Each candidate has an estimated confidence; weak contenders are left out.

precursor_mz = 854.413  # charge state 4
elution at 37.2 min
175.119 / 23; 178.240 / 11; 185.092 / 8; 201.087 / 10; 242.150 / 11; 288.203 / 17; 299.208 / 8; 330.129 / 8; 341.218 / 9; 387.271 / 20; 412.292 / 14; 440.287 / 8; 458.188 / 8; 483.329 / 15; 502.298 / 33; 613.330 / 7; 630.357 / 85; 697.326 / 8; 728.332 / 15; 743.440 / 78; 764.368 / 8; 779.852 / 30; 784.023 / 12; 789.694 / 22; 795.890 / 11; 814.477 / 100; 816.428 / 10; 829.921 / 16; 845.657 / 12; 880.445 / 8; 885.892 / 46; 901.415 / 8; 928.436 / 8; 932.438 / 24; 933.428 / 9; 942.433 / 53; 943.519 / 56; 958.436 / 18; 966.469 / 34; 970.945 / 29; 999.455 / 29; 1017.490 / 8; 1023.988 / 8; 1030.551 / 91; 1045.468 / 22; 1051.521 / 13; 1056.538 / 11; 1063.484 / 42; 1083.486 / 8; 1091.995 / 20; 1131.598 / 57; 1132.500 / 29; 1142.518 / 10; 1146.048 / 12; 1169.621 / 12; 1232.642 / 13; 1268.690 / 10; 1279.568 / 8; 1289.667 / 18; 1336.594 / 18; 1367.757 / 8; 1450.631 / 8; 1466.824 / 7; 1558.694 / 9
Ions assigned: 175.119 [y1] | 201.087 [int. EA] | 242.150 [int. IQ] | 288.203 [y2] | 299.208 [b3] | 387.271 [y3] | 412.292 [b4] | 483.329 [b5] | 502.298 [y4] | 613.330 [y5-NH3] | 630.357 [y5] | 728.332 [b21(3+)] | 743.440 [y6] | 779.852 [b14(2+)] | 814.477 [y7] | 816.428 [b8] | 880.445 [y17(2+)] | 885.892 [b16(2+)] | 933.428 [b17-H2O(2+)] | 942.433 [b17(2+)] | 943.519 [y8] | 970.945 [b18(2+)] | 999.455 [b19(2+)] | 1030.551 [y9] | 1063.484 [b20(2+)] | 1083.486 [b21-NH3(2+)] | 1091.995 [b21(2+)] | 1131.598 [y10] | 1142.518 [b22(2+)] | 1232.642 [y11] | 1289.667 [y12] | 1336.594 [b26(2+)] | 1558.694 [b14]
Best match: KAVLASMDNENM[+15.9949]HTPDIGGQGTTSEAIQDVIR (highly likely); alternatively KAVLASM[+15.9949]DNENMHTPDIGGQGTTSEAIQDVIR (less likely)
The peaks do not settle the modification site.
Modifications: oxidation on M12 | Measured neutral mass: 3413.623 Da | Order taken from the database: K1-V3, S6-D8, N9-T14
Further peaks fit a co-eluting peptide: GSLGGGFSSGGFSGGSFSR/2 at m/z 854.39, with 697.326 [y7] | 901.415 [y9] | 958.436 [y10] | 1045.468 [y11] | 1132.500 [y12] | 1279.568 [y13] | 1450.631 [y16]

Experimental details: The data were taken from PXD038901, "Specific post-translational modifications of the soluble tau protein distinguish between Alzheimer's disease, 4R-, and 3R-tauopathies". Source species: Homo sapiens. Conditions of this sample: material: post mortem brain cortex. The protein sample was treated with trypsin for digestion. Instrument: Orbitrap Fusion Lumos, HCD.